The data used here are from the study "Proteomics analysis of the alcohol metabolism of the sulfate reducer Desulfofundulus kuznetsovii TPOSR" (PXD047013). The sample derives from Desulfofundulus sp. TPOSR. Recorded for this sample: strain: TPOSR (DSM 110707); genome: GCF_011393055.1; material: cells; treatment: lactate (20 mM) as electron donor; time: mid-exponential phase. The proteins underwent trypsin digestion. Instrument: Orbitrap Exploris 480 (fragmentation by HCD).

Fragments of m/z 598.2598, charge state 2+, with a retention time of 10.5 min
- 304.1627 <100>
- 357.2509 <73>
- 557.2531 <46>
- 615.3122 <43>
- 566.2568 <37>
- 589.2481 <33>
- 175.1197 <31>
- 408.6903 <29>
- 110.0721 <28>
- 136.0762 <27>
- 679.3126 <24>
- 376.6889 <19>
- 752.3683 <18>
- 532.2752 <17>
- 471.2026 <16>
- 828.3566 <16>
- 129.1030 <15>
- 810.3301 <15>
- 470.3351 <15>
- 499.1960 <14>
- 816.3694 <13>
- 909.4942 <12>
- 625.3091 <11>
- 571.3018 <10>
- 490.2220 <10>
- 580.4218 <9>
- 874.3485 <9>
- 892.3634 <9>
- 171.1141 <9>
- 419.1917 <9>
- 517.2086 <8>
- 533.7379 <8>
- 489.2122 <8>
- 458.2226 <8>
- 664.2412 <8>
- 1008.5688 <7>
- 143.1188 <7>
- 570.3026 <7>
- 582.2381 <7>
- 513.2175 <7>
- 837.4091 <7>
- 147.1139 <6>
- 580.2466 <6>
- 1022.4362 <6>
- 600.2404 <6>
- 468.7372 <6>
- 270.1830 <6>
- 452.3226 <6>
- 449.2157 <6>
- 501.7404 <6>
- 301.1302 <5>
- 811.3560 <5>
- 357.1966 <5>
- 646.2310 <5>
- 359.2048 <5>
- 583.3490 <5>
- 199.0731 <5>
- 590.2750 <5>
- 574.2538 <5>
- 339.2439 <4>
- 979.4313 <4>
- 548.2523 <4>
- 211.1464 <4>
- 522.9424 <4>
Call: ESYHM(ox)IDER
Estimated confidence: almost certain, 99%
Close rivals: -
Modified residues: oxidation on M5 | Error: +6.3 ppm | Bonds covered: 8 of 8 | Source protein: D-3-phosphoglycerate dehydrogenase (SAMN02745219_03140, A0A1M6LFM6) | Location: 208-216 | Residues the ladder does not order: none
Marked peaks:
304.1627: y2+
615.3122: y5-CH4SO+
566.2568: precursor-CH4SO++
589.2481: precursor-H2O++
175.1197: y1+
408.6903: y6++
110.0721: immonium H
136.0762: immonium Y
679.3126: y5+
376.6889: y6-CH4SO++
752.3683: y6-CH4SO+
532.2752: y4+
828.3566: b7-CH4SO+
499.1960: b4-H2O+
816.3694: y6+
490.2220: y7++
874.3485: b7-H2O+
892.3634: b7+
419.1917: y3+
517.2086: b4+
533.7379: y8++
489.2122: a4+
458.2226: y7-CH4SO++
664.2412: b5+
513.2175: HM(ox)ID internal
600.2404: b5-CH4SO+
501.7404: y8-CH4SO++
301.1302: YH internal
646.2310: b5-H2O+
199.0731: b2-H2O+
979.4313: y7+